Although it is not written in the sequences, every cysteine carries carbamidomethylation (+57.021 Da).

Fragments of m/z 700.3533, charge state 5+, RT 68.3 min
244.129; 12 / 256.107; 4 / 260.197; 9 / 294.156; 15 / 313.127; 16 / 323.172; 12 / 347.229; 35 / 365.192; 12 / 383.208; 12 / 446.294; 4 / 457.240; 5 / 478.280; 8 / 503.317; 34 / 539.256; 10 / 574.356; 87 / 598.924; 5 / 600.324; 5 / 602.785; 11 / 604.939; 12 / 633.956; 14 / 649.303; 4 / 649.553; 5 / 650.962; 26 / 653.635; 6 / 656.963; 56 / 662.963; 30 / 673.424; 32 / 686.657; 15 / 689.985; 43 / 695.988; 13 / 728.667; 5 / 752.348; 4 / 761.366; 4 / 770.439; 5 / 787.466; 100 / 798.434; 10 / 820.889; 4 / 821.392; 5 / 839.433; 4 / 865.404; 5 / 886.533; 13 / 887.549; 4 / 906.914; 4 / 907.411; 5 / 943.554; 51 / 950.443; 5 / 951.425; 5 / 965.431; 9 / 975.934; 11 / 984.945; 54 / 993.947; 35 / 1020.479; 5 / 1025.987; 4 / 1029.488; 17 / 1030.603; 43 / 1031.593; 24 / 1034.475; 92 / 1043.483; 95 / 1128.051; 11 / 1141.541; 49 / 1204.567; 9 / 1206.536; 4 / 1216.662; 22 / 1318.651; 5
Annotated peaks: 260.197 is y2 +LK; 347.229 is y3 +S; 446.294 is y4 +V; 503.317 is y5 +G; 574.356 is y6 +A; 673.424 is y7 +V; 787.466 is y8 +N; 886.533 is y9 +V; 943.554 is y10 +G; 1216.662 is y12 +WS; 294.156 is b3 +GVH; 365.192 is b4 +A; 478.280 is b5 +L; 1204.567 is b11; 602.785 is b11++; 820.889 is b15++; 906.914 is b17++ +GD; 604.939 is b17+++; 633.956 is b18+++ +S; 993.947 is b19++ +S; 662.963 is b19+++; 1043.483 is b20++ +V; 695.988 is b20+++; 1141.541 is b22++ +PV; 761.366 is b22+++; 770.439 is y8-NH3; 600.324 is y12-NH3++; 984.945 is b19-H2O++; 1034.475 is b20-H2O++; 244.129 is int. SGV; 383.208 is int. PVW; 821.392 is b15++ isotope; 907.411 is b17++ isotope
Interpretation: GVHALSCHGWVLGEHGDSSVPVWSGVNVAGVSLK (very strong, 99%)
Modified residues: only the fixed ones
Formula: C155H237N45O46S
Calculated mass: 3496.7310 Da
Mass error: -0.3 ppm
Cleavages seen: 19 of 33
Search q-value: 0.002
Protein's organism: Mus musculus
Precursor neutral mass: 3496.730 Da
Specificity: one end was not made by the enzyme
Order not shown by the fragments: G1-H3, S6-V11, L12-H15, G16-D17, P21-V22, W23-S24, L33-K34

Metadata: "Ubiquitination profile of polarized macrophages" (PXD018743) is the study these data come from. Species of origin: Mus musculus. Recorded for this sample: material: macrophages; treatment: lipopolysaccharide; extract: K-ε-GG ubiquitin remnant peptide enrichment. Digestion protease: trypsin. Spectra were acquired by HCD fragmentation; the instrument was Q Exactive.